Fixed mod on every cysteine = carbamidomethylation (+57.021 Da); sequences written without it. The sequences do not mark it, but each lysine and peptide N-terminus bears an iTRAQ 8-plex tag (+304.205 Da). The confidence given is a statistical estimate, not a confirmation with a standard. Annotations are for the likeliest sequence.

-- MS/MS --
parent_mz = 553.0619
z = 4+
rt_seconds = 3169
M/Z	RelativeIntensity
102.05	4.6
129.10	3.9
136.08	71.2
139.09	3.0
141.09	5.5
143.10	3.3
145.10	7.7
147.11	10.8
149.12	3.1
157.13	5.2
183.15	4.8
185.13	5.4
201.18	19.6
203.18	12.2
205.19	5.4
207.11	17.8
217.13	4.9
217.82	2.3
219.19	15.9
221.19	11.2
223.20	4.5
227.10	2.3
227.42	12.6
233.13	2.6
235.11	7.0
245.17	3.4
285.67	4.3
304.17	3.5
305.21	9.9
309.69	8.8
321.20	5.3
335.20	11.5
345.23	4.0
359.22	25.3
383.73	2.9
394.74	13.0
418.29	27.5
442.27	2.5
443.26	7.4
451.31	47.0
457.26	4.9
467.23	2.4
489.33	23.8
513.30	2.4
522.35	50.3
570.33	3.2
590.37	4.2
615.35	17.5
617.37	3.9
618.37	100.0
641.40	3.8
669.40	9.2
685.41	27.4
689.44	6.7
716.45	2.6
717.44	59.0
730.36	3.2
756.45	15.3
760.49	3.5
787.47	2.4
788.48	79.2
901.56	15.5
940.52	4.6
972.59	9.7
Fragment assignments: y5 at 615.35, y6 +D at 730.36, y8 +PL at 940.52, b1 +H at 442.27, b2 +A at 513.30, b3 +G at 570.33, b3++ at 285.67, b4 +V at 669.40, b4++ at 335.20, b5++ +P at 383.73, b6++ +F at 457.26, a4 at 641.40, E immonium at 102.05
ID: HAGVPFLGSVPLDPELTR
Est. probability: 90%
Close rivals: -
Modifications: only the fixed ones
Monoisotopic mass: 2208.2210 Da
Backbone bonds with an ion: 9 of 17
Species: Capra hircus
Observed mass: 2208.218 Da
Apparently also in the isolation window: LAEVALAYAK, charge 3, m/z 553.01; its peaks: y1 at 451.31, b2 at 489.33, y2 at 522.35, b3 at 618.37, y3 at 685.41, b4 at 717.44, y4 at 756.45, b5 at 788.48

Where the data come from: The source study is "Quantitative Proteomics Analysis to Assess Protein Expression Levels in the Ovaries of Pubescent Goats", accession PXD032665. The sample comes from Capra hircus. Recorded for this sample: strain: Anhui white goat; material: ovary; itraq mix: prepubertal and pubertal ovaries. The digestion used trypsin. Mass spectrometer used: Q Exactive HF.